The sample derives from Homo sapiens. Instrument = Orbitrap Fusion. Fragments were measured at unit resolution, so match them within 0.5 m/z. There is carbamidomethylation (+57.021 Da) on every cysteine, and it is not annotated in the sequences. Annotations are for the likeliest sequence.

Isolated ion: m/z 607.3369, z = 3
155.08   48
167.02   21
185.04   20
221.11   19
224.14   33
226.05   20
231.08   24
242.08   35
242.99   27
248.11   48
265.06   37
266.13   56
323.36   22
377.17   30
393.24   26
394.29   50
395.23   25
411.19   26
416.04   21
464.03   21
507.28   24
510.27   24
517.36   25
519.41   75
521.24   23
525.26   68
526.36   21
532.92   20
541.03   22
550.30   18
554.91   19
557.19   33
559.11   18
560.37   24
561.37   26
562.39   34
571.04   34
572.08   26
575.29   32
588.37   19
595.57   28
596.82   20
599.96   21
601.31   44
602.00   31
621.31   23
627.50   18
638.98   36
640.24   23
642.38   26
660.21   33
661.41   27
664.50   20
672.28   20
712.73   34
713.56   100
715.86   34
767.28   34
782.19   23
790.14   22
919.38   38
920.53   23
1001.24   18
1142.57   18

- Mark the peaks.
  * 155.08 = y1+
* 242.08 = y2+
* 525.26 = y5+
* 919.38 = y8+
* 1142.57 = y10+
* 621.31 = y11++
* 713.56 = y13++
* 790.14 = b14++
* 411.19 = y4-NH3+
* 377.17 = b3-H2O+
* 231.08 = a2+
* 601.31 = precursor-H2O+++
* 526.36 = y5+ isotope
* 920.53 = y8+ isotope

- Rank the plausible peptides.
  EEK[Label:13C(6)15N(2)]PSVSK[Label:13C(6)15N(2)]EEK[Label:13C(6)15N(2)]PSVSK[Label:13C(6)15N(2)]
Assignment confidence: probable
Close rivals: none